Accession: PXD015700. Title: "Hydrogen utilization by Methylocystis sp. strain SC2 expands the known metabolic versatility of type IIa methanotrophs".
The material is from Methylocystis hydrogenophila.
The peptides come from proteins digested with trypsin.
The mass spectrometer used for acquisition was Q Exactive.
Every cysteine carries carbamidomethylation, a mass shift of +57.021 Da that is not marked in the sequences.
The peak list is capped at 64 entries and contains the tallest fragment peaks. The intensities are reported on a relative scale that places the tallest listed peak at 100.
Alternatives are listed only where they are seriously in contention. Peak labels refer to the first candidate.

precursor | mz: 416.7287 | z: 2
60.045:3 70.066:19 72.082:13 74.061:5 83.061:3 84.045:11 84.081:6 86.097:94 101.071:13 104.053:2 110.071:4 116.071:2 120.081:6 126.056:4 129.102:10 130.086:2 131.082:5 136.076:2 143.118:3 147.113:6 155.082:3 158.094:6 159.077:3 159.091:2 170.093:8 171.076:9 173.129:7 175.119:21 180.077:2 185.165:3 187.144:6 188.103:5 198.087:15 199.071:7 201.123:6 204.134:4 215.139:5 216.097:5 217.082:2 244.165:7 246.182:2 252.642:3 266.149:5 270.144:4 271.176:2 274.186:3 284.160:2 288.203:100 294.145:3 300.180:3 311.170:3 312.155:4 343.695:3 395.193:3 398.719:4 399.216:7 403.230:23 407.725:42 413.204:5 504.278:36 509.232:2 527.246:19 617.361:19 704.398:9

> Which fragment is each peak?
175.119 → y1+
288.203 → y2+
403.230 → y3+
504.278 → y4+
252.642 → y4++
617.361 → y5+
704.398 → y6+
216.097 → b2+
158.094 → y1-NH3+
271.176 → y2-NH3+
300.180 → y5-H2O++
343.695 → y6-H2O++
198.087 → b2-H2O+
199.071 → b2-NH3+
311.170 → b3-H2O+
312.155 → b3-NH3+
413.204 → b4-NH3+
527.246 → b5-H2O+
101.071 → a1+
188.103 → a2+
407.725 → precursor-H2O++
173.129 → int. SL-CO
187.144 → int. LT-CO
201.123 → int. SL
215.139 → int. LT
217.082 → int. TD
60.045 → imm S
74.061 → imm T
84.045 → imm Q-NH3
86.097 → imm L/I

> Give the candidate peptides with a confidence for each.
QSLTDLR (0.99)